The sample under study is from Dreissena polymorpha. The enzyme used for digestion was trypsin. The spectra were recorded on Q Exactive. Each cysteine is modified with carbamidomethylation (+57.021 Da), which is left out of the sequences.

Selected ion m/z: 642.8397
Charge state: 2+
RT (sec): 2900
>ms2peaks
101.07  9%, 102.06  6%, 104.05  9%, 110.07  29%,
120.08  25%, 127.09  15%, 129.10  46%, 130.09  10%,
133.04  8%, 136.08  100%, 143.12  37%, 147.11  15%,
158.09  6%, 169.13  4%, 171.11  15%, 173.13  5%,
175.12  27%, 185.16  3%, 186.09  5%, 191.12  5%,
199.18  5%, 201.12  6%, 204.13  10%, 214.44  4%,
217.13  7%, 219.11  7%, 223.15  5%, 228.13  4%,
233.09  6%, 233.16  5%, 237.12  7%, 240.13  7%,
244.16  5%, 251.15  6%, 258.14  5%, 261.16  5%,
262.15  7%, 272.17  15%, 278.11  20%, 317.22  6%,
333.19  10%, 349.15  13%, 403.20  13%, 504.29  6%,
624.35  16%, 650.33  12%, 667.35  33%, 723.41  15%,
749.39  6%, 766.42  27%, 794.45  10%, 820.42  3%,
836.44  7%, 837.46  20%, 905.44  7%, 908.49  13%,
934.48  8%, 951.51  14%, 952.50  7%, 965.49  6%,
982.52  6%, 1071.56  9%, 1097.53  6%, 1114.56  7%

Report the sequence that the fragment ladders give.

A neutral mass of 1283.665 Da follows from the precursor at m/z 642.8397 with charge 2+.

Reading from the C-terminal end, the y series starts at water plus a proton (19.018):
y1 175.12: +156.10 = R
y2 262.15: +87.03 = S
y3 333.19: +71.04 = A
y4 504.29: +171.10 = K(+43.01)
y5 667.35: +163.06 = Y
y6 766.42: +99.07 = V
y7 837.46: +71.04 = A
y8 951.51: +114.05 = N
y9 1114.56: +163.05 = Y
Remaining mass between the last y ion and MH+: 170.11 = a gap that may be A + V, or G + L/I (this step gives no order)

b series, read from the N-terminus, beginning at a proton (1.007):
b2 171.11: +170.10 = a gap that may be A + V, or G + L/I (this step gives no order)
b(n) 952.50: +781.39 = residues left unassigned
The gap from the last b ion to the whole peptide (MH+, less water) is 314.16, which corresponds to a gap that may be K + W (this step gives no order)

So far the sequence reads <170.10>YNAVYK(carb)ASR, with masses in place of the unread parts.

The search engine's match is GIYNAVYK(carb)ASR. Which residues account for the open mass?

170.10 Da is GI, whose residues add up to 170.106.
Total: 1283.662 Da calculated, 1283.665 Da from the precursor.

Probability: 90%
Annotated peaks:
175.12	y1
262.15	y2
333.19	y3
504.29	y4
667.35	y5
766.42	y6
837.46	y7
951.51	y8
1114.56	y9
171.11	b2
952.50	b8
158.09	y1-NH3
650.33	y5-NH3
934.48	b8-H2O
143.12	a2
186.09	internal NA
278.11	internal YN
349.15	internal YNA
136.08	immonium Y